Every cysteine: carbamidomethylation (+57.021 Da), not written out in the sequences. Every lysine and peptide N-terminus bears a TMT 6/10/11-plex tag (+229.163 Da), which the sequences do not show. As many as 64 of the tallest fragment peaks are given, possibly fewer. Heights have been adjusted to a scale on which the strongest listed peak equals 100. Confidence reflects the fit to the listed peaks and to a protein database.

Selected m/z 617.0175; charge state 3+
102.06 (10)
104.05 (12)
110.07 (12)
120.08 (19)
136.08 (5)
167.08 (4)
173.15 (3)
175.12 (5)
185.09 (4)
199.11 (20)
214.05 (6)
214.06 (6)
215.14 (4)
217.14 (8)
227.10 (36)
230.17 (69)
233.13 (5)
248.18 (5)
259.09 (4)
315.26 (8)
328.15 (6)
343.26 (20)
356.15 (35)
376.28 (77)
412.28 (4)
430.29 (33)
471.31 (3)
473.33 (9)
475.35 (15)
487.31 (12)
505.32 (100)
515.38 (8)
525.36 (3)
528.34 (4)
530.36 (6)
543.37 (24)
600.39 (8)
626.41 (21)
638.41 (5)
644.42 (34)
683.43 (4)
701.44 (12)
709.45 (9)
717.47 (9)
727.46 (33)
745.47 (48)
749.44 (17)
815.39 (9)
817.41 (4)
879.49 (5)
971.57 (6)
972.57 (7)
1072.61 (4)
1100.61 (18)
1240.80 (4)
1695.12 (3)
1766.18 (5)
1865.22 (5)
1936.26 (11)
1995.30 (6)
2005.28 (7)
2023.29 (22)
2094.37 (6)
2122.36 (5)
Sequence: LSITTPEEMIEK, probability 99%
Molecular formula: C76[13C]8H143N15[15N]2O26S; Calculated monoisotopic mass: 1848.0320 Da; Explained intensity: 74%; Protein match: Coxsackievirus and adenovirus receptor (CXADR, P78310); Observed mass: 1848.031 Da; Specificity: one end was not made by the enzyme; Order taken from the database: P6-E7, M9-I10
Peak annotations: immonium E at 102.06, immonium M at 104.05, internal TP at 199.11, internal IT at 215.14, internal PE at 227.10, tag ion at 230.17, internal EE at 259.09, a1 at 315.26, internal TPE at 328.15, b1 at 343.26, internal PEE at 356.15, y1 at 376.28, b2-H2O at 412.28, b2 at 430.29, y2-H2O at 487.31, y2 at 505.32, a3 at 515.38, b3-H2O at 525.36, b3 at 543.37, y3-H2O at 600.39, b4-H2O at 626.41, b4 at 644.42, a5 at 717.47, b5-H2O at 727.46, b5 at 745.47, y4 at 749.44, b7 at 971.57, a8 at 1072.61, b8 at 1100.61

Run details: Source species: Homo sapiens. Experimental condition: strain: iPSC line with NKX2-1 GFP and SFTPC tdTomato reporters; material: iPSC-derived alveolar epithelial type 2 cells; genotype: doxycycline-inducible KRAS G12D in AAVS1; extract: whole proteome; tmt mix: doxycycline vs vehicle. Proteins were subjected to digestion with trypsin. Instrument | Q Exactive HF-X. The software merged each recognised isotope cluster into one peak at charge 1.